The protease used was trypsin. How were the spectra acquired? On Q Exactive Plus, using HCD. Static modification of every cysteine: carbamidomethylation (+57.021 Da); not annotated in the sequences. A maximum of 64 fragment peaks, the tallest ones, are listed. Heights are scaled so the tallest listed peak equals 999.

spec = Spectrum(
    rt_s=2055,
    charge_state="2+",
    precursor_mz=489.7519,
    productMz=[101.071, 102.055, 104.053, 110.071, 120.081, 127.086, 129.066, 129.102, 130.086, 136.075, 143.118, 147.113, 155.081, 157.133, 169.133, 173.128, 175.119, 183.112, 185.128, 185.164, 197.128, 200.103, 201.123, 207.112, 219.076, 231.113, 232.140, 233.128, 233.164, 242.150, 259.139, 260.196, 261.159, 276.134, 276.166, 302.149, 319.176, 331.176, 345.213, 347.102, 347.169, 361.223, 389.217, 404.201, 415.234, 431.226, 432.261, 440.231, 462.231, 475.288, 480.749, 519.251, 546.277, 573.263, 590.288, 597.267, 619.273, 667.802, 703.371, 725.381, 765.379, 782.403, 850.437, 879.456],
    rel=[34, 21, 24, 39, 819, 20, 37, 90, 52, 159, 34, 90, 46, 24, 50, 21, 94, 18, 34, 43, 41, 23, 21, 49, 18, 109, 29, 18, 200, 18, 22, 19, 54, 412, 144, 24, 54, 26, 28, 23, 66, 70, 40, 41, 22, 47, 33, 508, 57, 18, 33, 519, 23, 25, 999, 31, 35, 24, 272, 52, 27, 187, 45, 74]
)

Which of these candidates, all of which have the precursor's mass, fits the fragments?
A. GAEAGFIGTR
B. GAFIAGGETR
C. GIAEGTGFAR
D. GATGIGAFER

B, peptide GAFIAGGETR.

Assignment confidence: 0.99
Fragment annotation: 175.12 (y1), 276.17 (y2), 462.23 (y4), 519.25 (y5), 590.29 (y6), 703.37 (y7), 850.44 (y8), 129.07 (b2), 276.13 (b3), 389.22 (b4), 259.14 (y2-NH3), 573.26 (y6-NH3), 101.07 (a2), 361.22 (a4), 480.75 (precursor-H2O++), 157.13 (internal IA-CO), 185.13 (internal IA), 233.16 (internal FI-CO), 242.15 (internal IAG), 261.16 (internal FI), 102.06 (imm(E)), 120.08 (imm(F))
Looks chimeric with: VPGSYSQLK (2+), giving 147.11 (y1), 197.13 (b2), 260.20 (y2), 475.29 (y4), 725.38 (y6), 782.40 (y7), 879.46 (y8)